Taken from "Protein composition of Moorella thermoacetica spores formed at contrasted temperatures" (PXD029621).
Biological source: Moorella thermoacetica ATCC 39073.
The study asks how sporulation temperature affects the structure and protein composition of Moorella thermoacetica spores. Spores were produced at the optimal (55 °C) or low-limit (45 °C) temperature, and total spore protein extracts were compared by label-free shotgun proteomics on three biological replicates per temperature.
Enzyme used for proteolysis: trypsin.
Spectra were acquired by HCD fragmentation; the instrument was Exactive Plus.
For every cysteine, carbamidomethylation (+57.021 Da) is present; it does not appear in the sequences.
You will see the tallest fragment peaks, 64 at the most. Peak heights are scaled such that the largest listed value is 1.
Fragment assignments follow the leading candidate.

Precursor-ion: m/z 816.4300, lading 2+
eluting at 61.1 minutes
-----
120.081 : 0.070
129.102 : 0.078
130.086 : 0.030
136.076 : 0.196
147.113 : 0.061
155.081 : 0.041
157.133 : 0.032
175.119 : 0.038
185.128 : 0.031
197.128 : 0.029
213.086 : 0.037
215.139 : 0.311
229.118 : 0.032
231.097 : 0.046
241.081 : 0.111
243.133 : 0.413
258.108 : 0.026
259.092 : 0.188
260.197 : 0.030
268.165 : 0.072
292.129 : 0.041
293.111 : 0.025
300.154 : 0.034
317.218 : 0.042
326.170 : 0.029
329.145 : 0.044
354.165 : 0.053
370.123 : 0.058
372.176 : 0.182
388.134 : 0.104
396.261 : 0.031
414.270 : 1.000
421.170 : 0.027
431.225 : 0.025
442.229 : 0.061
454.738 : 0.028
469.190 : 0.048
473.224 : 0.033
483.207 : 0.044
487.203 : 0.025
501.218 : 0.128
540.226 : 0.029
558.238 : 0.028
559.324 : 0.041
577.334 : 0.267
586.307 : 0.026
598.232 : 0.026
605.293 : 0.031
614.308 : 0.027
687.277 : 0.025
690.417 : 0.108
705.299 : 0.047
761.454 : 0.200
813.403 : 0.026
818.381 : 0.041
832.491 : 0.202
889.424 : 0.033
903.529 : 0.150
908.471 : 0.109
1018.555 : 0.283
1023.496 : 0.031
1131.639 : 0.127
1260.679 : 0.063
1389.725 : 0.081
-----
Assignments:
414.270,y4
243.133,b2
215.139,a2
1018.555,y10
577.334,y5
832.491,y8
761.454,y7
136.076,imm(Y)
259.092,int. EE
372.176,b3
903.529,y9
501.218,b4
1131.639,y11
241.081,int. EE-H2O
690.417,y6
388.134,int. EEE
1389.725,y13
129.102,y1-H2O
268.165,int. PGL
1260.679,y12
147.113,y1
370.123,int. EEE-H2O
354.165,b3-H2O
231.097,int. EE-CO
483.207,b4-H2O
329.145,int. DAAA
317.218,y3
155.081,int. PG
300.154,int. LDA
473.224,a4
157.133,int. AL-CO
229.118,int. LD
396.261,y4-H2O
185.128,int. AL
130.086,y1-NH3
260.197,y2
614.308,b5
586.307,a5
258.108,int. DAA
431.225,int. LYPG
487.203,int. EELD
Proposed sequence: IEEELDAAALYPGLK (firm, 99%)
PTMs: none
Elemental formula: C74H118N16O25
Monoisotopic mass: 1630.8454 Da
Precursor mass error: +0.0 ppm
Intensity explained: 85%
Bond coverage: 13 of 14
Order not shown by the fragments: I1-E2
Probably co-isolated: AGYEPGKDCFIALDPASTELYK, charge 3, m/z 815.73; its peaks: b3 292.129, b4 421.170, y8 908.471, y9 1023.496